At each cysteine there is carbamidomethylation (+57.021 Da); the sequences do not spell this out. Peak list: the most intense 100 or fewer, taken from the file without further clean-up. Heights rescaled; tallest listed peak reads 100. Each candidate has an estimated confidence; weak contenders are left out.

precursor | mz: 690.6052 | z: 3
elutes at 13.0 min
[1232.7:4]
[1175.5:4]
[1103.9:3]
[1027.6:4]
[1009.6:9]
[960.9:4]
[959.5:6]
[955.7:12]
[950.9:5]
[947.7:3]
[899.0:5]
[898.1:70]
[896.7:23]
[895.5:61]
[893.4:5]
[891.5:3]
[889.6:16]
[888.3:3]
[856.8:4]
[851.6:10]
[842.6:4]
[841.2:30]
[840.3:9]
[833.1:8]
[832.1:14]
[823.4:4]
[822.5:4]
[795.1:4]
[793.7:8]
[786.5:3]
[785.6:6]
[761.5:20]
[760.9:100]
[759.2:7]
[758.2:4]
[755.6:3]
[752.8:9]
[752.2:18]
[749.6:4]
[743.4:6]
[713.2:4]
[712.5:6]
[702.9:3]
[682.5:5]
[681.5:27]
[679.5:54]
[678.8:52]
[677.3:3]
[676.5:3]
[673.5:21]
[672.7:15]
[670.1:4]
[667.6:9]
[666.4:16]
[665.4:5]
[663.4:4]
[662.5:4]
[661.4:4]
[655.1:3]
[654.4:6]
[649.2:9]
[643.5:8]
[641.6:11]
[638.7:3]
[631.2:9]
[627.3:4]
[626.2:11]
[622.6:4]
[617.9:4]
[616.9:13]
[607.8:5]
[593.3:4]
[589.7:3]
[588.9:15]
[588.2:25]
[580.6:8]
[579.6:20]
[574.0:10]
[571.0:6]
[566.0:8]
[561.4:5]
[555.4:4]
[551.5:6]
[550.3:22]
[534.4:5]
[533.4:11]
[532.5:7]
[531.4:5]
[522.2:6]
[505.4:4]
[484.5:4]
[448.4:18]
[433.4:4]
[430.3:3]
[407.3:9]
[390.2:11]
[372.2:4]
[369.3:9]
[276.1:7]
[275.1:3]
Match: CDNCPYNHNPDQADTDK(+6)
Match confidence: very strong
Close rivals: none
Elemental formula: C75[13C]6H118N26O34S2 | Precursor error: -0.4 ppm | Backbone bonds with an ion: 11 of 16 | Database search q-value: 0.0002 | Protein match: Thrombospondin-1 (Thbs1, P35441) | Residues: 774-790 | Residues whose order the peaks leave open: P10-D14, T15-D16
Ions assigned:
b2 276.1
y3 369.3
b3 390.2
y8++ 448.4
y9++ 505.4
b4 550.3
y10++ 574.0
b9++ 588.2
y11++ 631.2
y6-NH3 666.4
y12++ 712.5
y13++ 760.9
y14-H2O++ 832.1
y14++ 841.2
b14++ 851.6
y8 895.5
y15++ 898.1
y16++ 955.7
b16++ 959.5
y9 1009.6
b9 1175.5

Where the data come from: The sample derives from Mus musculus. Sample details: strain: TtT/GF; material: cultured cells; silac mix: vehicle (light) and TGFβ (heavy); fraction: fraction 2. Peptides were produced with trypsin as the protease. Instrument | LTQ Orbitrap. Expect fragment mass errors of up to 0.5 m/z.